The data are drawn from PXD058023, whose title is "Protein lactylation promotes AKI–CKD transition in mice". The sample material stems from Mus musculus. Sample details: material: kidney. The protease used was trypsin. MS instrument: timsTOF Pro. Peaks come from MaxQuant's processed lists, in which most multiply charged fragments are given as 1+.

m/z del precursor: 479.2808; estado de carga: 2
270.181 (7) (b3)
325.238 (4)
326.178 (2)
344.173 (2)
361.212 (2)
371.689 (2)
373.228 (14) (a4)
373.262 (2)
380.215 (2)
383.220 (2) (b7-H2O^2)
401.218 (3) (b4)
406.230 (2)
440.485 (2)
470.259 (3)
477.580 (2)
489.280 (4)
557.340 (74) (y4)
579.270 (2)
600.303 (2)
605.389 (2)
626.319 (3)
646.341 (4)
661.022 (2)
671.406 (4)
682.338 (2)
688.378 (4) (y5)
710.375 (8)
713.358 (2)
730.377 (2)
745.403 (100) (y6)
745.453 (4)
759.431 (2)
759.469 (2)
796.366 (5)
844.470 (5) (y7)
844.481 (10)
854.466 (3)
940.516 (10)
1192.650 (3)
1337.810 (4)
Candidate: LVGMPAK(hib)R
P(correct): 0.90
Modifications: hydroxyisobutyrylation on K7
Chemical formula: C42H76N12O11S
Mass error: -0.7 ppm
Source protein: Stress-70 protein, mitochondrial (Hspa9, P38647)
Location: 100-107
Species: Mus musculus
Observed mass: 956.547 Da